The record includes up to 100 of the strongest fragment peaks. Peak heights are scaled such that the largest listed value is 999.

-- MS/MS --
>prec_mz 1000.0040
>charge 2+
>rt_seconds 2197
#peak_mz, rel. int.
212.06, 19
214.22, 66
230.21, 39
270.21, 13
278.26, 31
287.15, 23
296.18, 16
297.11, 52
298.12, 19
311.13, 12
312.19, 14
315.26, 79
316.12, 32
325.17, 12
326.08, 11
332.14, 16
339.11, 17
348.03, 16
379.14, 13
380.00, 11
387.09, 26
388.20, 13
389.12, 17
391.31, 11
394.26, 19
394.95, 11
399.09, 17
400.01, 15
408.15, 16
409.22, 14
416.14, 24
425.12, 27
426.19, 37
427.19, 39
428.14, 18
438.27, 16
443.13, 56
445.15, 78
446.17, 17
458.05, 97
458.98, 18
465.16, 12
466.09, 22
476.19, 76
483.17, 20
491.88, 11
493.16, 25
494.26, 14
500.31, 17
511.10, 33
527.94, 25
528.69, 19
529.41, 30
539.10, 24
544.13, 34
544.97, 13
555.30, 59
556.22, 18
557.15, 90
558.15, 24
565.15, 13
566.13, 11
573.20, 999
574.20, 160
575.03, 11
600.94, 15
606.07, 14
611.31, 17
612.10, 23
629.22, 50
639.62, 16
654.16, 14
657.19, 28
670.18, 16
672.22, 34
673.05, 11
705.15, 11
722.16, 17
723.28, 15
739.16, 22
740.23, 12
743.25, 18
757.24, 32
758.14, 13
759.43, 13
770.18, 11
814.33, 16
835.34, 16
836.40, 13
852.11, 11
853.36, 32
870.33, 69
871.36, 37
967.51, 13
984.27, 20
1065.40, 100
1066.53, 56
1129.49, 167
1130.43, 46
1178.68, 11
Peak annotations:
* 476.19 = y4+
* 573.20 = y5+
* 672.22 = y6+
* 1129.49 = y11+
* 443.13 = b4+
* 629.22 = b6+
* 757.24 = b7+
* 870.33 = b8+
* 458.05 = y4-H2O+
* 555.30 = y5-H2O+
* 297.11 = b3-H2O+
* 425.12 = b4-H2O+
* 426.19 = b4-NH3+
* 612.10 = b6-NH3+
* 739.16 = b7-H2O+
* 853.36 = b8-NH3+
* 287.15 = a3+
* 458.98 = y4-H2O+ isotope
* 574.20 = y5+ isotope
* 673.05 = y6+ isotope
* 758.14 = b7+ isotope
* 871.36 = b8+ isotope
* 1130.43 = y11+ isotope
Assignment: NVTQGEQIPAM(+15.99)AAVPPTMK (confidence 99%)
PTMs: oxidation on M11
Error: +1.0 ppm
Backbone bonds with an ion: 7 of 18
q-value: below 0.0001
Protein's organism: Bacillus subtilis

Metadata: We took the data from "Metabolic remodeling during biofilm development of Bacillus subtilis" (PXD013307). The biological source of the sample is Bacillus subtilis subsp. subtilis NCIB 3610 = ATCC 6051 = DSM 10. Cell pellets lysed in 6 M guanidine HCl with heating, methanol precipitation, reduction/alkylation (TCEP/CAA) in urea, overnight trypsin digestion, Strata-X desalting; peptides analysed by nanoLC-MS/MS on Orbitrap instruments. Experimental condition: strain: NCIB 3610; material: pellicle biofilm cells; time: 32 h. The protein sample was treated with trypsin for digestion. For these spectra the fragmentation method was HCD. Fragment tolerance: 0.5 m/z.